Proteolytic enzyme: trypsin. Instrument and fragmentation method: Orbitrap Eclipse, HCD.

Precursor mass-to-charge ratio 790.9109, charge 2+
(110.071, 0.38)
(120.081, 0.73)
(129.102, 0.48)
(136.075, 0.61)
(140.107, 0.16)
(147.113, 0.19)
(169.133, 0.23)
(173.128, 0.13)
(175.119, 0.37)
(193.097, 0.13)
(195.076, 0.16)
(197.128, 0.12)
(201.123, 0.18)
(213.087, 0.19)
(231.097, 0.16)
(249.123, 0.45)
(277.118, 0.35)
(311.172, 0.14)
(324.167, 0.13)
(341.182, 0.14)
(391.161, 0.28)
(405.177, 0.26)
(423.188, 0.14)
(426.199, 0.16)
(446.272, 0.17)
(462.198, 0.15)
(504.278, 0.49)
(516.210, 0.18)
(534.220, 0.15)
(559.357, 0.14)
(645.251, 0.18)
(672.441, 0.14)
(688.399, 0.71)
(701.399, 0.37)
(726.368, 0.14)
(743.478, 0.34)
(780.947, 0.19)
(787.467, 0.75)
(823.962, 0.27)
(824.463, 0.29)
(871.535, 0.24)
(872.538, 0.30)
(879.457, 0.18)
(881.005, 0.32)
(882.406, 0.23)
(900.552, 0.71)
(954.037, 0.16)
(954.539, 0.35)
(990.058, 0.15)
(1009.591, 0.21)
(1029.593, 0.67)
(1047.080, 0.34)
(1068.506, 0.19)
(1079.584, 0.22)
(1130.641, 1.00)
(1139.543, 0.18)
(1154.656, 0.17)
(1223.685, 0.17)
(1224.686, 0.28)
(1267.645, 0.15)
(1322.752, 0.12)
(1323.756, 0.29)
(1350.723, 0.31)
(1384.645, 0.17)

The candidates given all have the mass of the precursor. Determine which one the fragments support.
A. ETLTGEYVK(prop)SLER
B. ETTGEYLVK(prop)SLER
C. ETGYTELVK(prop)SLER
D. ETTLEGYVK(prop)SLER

Option C. Matching b and y ions: 7 for A, 7 for B, 9 for C and 6 for D.

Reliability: strong, 90%
Fragment assignments:
1130.641  y9+
787.467  y6+
688.399  y5+
900.552  y7+
1029.593  y8+
136.075  Y immonium
504.278  y4+
175.119  y1+
1350.723  y11+
213.087  b2-H2O+
231.097  b2+
534.220  b5-H2O+
423.188  int. TGYT